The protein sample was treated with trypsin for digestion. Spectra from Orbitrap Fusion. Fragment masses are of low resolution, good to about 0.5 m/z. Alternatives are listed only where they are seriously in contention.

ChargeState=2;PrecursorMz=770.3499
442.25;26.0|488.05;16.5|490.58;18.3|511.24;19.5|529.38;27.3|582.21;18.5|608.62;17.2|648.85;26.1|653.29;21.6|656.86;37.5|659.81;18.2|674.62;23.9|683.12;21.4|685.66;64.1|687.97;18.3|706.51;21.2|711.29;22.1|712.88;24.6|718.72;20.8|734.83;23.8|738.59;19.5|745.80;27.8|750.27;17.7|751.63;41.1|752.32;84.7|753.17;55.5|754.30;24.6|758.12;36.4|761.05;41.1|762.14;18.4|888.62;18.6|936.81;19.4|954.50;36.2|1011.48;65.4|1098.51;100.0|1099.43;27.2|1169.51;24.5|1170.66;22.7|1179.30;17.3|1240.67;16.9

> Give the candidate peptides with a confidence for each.
AVEAASGGEDYESVR (confidence 0.99)

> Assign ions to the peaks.
442.25: b5; 511.24: b6-H2O; 529.38: b6; 653.29: y5; 685.66: y13++; 734.83: y14++; 761.05: precursor-H2O++; 954.50: y8; 1011.48: y9; 1098.51: y10; 1099.43: y10 13C; 1169.51: y11; 1170.66: y11 13C; 1240.67: y12

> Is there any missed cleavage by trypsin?
It has none.